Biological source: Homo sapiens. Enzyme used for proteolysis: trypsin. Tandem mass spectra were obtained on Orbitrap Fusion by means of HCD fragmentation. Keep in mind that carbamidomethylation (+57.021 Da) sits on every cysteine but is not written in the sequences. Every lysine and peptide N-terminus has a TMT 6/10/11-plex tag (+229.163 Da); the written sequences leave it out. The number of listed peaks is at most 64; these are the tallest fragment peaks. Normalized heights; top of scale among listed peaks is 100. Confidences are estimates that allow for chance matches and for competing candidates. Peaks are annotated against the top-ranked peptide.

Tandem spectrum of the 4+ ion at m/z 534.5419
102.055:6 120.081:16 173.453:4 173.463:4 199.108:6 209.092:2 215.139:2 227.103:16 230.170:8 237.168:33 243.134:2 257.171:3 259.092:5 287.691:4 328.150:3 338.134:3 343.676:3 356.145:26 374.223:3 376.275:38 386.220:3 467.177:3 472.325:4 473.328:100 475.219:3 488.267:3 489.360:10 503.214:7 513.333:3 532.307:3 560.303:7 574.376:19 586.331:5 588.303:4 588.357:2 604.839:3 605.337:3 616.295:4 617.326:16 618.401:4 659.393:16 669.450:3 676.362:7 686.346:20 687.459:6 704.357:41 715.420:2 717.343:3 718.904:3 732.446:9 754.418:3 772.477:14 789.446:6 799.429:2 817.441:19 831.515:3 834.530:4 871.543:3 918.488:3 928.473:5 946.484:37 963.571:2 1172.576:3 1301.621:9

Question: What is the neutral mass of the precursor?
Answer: The calculation (m/z − 1.00728) × 4 returns 2134.138 Da.

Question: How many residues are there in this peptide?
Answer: Length: 15 residues.

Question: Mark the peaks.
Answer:
102.055	imm E
120.081	imm F
199.108	internal TP
209.092	internal EP-H2O
215.139	internal LT
227.103	internal EP
230.170	whole tag
237.168	y_2(2+)
243.134	internal IE
259.092	internal EE
287.691	y_3(2+)
338.134	internal EPE-H2O
356.145	internal EPE
374.223	b_2
376.275	y_1
473.328	y_2
503.214	internal PEEF
532.307	a_3
560.303	b_3
574.376	y_3
586.331	y_8-H2O(2+)
616.295	internal PEEFL
617.326	b_4
669.450	y_4-H2O
676.362	a_5
686.346	b_5-H2O
687.459	y_4
704.357	b_5
717.343	internal PEEFLT
789.446	a_6
799.429	b_6-H2O
817.441	b_6
834.530	y_5
918.488	a_7
928.473	b_7-H2O
946.484	b_7
963.571	y_6
1172.576	b_9
1301.621	b_10

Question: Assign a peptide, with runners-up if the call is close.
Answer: SGWGSIEPEEFLTPK
Posterior probability: 0.99
Runners-up: none close

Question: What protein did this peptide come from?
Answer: Prostate-specific antigen (KLK3, P07288), residues 155 to 169.

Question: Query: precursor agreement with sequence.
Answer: The computed m/z is 534.5411; the error is therefore +1.5 ppm.

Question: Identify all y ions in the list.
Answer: y1, y2, y3, y4, y5 and y6.

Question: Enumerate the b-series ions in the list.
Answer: b2, b3, b4, b5, b6, b7, b9 and b10.